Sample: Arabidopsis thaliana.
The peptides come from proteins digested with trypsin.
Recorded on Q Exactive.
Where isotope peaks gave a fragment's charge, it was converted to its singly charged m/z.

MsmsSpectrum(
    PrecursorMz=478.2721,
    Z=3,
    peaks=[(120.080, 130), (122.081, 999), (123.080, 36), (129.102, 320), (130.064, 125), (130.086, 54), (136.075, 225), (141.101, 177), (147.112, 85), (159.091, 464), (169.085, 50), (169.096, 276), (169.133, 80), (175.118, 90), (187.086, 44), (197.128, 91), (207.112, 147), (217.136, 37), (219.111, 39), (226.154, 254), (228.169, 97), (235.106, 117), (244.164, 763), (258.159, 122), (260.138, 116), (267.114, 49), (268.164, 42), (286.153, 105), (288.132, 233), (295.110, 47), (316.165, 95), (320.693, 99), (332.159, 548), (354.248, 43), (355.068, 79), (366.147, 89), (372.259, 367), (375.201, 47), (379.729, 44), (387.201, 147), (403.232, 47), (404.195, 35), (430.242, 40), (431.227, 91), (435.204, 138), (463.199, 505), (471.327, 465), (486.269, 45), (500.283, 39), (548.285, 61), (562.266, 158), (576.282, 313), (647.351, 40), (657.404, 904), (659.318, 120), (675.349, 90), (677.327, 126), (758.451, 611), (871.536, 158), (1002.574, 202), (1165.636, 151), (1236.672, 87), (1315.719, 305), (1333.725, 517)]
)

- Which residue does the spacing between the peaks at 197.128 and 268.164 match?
  That is a gap of 71.036, so it matches alanine (A) (residue mass 71.037).

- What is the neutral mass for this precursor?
  First m/z − 1.00728, then × 3: 1431.794 Da.

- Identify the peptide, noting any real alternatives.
  VPAYMLTWVKPK (confident)

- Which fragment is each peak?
  y1-H2O	129.102
y1-NH3	130.086
immonium Y	136.075
PA-CO internal	141.101
y1	147.112
immonium W	159.091
PA internal	169.096
a2	169.133
b2	197.128
AY-CO internal	207.112
y2-H2O	226.154
VK internal	228.169
AY internal	235.106
y2	244.164
WV-CO internal	258.159
TW-CO internal	260.138
YM-CO internal	267.114
b3	268.164
WV internal	286.153
TW internal	288.132
YM internal	295.110
y5-NH3++	320.693
PAY internal	332.159
y3-H2O	354.248
AYM internal	366.147
y3	372.259
y6++	379.729
TWV internal	387.201
a4	403.232
b4	431.227
PAYM internal	463.199
y4	471.327
LTWV internal	500.283
b5	562.266
PAYML internal	576.282
a6	647.351
y5	657.404
b6	675.349
PAYMLT internal	677.327
y6	758.451
y7	871.536
y8	1002.574
y9	1165.636
y10	1236.672
y11-H2O	1315.719
y11	1333.725

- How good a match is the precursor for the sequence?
  Calculation gives m/z 478.2722, hence an error of -0.2 ppm.

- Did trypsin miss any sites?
  The peptide contains none.